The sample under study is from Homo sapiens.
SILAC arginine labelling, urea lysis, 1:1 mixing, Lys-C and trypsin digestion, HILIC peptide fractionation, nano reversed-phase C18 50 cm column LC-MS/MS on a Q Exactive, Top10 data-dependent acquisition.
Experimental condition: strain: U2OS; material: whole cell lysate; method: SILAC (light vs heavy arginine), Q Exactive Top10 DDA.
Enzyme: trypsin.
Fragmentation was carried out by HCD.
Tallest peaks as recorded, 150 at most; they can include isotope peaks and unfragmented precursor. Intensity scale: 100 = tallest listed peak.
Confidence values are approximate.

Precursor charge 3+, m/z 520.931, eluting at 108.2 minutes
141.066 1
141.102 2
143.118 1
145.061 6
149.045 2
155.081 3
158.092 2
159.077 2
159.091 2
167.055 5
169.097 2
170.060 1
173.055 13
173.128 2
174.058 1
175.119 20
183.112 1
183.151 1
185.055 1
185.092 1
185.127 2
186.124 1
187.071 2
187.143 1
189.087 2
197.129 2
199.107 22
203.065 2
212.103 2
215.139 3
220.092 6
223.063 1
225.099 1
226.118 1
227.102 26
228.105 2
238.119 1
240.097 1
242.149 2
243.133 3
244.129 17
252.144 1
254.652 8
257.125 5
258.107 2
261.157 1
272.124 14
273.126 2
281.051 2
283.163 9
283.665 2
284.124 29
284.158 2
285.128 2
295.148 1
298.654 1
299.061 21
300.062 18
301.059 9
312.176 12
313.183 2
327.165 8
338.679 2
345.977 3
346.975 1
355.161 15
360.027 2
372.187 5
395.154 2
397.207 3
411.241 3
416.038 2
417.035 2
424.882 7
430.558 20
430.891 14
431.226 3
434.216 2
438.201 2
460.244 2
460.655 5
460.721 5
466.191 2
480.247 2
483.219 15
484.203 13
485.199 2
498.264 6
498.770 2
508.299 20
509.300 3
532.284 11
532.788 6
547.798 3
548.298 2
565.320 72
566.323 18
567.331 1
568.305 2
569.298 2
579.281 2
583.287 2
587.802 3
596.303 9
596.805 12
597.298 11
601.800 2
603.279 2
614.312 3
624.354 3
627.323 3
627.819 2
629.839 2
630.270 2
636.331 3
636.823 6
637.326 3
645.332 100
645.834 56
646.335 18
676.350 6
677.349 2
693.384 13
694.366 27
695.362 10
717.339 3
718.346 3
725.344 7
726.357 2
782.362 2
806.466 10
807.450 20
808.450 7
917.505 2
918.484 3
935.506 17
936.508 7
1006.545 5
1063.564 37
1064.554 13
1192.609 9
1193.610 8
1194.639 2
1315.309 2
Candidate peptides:
1. DGVPEGAQLQ[+0.9840]GPVHR [80%]
2. DGVPEGAQ[+0.9840]LQGPVHR [20%]
Positional isomers that this scan does not fully resolve.
Taxon: Homo sapiens
Neutral mass: 1559.771 Da
Peak identities (first sequence):
645.332 y12^2+
565.320 y5
645.834 y12^2+ 13C
1063.564 y10
284.124 int(PEG)
694.366 y6
227.102 int(PE)
199.107 int(PE-CO)
175.119 y1
508.299 y4
430.558 y12^3+
807.450 y7
646.335 y12^2+ 13C2
566.323 y5 13C
244.129 a3
935.506 y8
355.161 int(PEGA)
483.219 int(PEGAQ)
272.124 b3
430.891 y12^3+ 13C
173.055 b2
312.176 y2
596.805 y11^2+
532.284 y10^2+
596.303 int(PEGAQL)
283.163 y5^2+
1192.609 y11
1193.610 y11 13C
254.652 y4^2+
936.508 y8 13C
808.450 y7 13C
145.061 a2
532.788 y10^2+ 13C
636.823 y12-NH3^2+
257.125 int(GAQ)
1006.545 y9
587.802 y11-H2O^2+
397.207 int(LQ[+0.9840]GP)
918.484 y8-NH3
411.241 y3
509.300 y4 13C
155.081 int(GP)
215.139 int(LQ[+0.9840]-CO)
431.226 y12^3+ 13C2
636.331 y12-H2O^2+
243.133 int(LQ[+0.9840])
637.326 y12-NH3^2+ 13C
197.129 int(VP)
313.183 y2 13C
242.149 int(QL)
285.128 int(PEG) 13C
159.077 int(EG-CO)
187.071 int(EG)
228.105 int(PE) 13C
258.107 int(EGA)
158.092 y1-NH3
283.665 y5^2+ 13C
273.126 b3 13C
567.331 y5 13C2
295.148 y2-NH3
174.058 b2 13C
240.097 int(EGA-H2O)